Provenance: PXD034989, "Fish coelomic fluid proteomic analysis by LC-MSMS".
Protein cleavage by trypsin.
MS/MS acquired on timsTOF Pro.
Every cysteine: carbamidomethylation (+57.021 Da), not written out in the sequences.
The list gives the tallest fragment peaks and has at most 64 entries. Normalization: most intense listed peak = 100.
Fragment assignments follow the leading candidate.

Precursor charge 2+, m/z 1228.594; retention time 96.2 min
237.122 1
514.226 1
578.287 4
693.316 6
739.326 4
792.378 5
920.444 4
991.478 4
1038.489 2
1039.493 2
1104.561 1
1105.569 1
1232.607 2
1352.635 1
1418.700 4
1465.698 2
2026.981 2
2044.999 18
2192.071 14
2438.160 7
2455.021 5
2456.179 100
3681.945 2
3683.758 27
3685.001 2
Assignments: 237.122 -> a2+, 514.226 -> int(PETW), 578.287 -> y6+, 693.316 -> y7+, 739.326 -> b6+, 792.378 -> y8+, 920.444 -> y9+, 991.478 -> y10+, 1038.489 -> b8+, 1039.493 -> b8+ 13C, 1104.561 -> y11+, 1105.569 -> y11+ 13C, 1232.607 -> y12+, 1352.635 -> b10+, 1418.700 -> y13+, 1465.698 -> b11+, 2026.981 -> y18-H2O+, 2044.999 -> y18+, 2192.071 -> y19+, 2456.179 -> prec+
Assignment: TYFPETWIWQLAQVDGTGSTR
Estimated probability: 0.99
PTMs: none
Molecular formula: C113H162N28O34
Neutral mass: 2455.173 Da
Residues the ladder does not order: T1-Y2, P4-T6, W7-I8, G16-R21